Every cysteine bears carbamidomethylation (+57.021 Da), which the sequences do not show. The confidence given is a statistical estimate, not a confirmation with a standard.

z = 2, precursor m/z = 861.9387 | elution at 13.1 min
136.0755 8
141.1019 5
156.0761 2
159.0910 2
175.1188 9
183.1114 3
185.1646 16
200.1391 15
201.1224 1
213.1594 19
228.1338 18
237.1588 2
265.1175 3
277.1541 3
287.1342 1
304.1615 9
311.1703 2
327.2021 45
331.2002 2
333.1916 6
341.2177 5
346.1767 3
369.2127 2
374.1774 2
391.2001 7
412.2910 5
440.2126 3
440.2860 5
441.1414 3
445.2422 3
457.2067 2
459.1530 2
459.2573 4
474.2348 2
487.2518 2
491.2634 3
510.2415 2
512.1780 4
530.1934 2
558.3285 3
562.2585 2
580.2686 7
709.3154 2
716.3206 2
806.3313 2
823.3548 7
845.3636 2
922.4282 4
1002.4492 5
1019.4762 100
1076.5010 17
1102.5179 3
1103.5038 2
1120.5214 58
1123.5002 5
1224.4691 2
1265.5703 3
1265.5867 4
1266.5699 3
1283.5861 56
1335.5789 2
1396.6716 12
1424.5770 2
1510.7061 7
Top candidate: VLNLYTPVNEFEER [0.99]
Formula: C78H119N19O25; Calculated monoisotopic mass: 1721.8625 Da; Precursor mass error: +0.2 ppm; Share of listed intensity explained: 84%; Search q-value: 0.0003; Neutral mass: 1721.863 Da
Fragment matches: immonium Y at 136.0755, y1 at 175.1188, a2 at 185.1646, int. LN-CO at 200.1391, b2 at 213.1594, int. LN at 228.1338, int. YT at 265.1175, int. LY at 277.1541, y2-NH3 at 287.1342, y2 at 304.1615, int. PVN at 311.1703, b3 at 327.2021, int. LNL at 341.2177, int. NLY at 391.2001, a4 at 412.2910, int. PVNE at 440.2126, b4 at 440.2860, y8^2 at 510.2415, y4-H2O at 562.2585, y4 at 580.2686, y5 at 709.3154, int. PVNEFE at 716.3206, y6-NH3 at 806.3313, y6 at 823.3548, y7 at 922.4282, y8-NH3 at 1002.4492, y8 at 1019.4762, y9-H2O at 1102.5179, y9-NH3 at 1103.5038, y9 at 1120.5214, y10-H2O at 1265.5867, y10-NH3 at 1266.5699, y10 at 1283.5861, y11 at 1396.6716, y12 at 1510.7061

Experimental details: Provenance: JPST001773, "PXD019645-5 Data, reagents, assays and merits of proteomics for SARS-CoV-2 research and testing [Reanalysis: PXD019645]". The sample was digested using trypsin. The measurements were made on Orbitrap Fusion Lumos.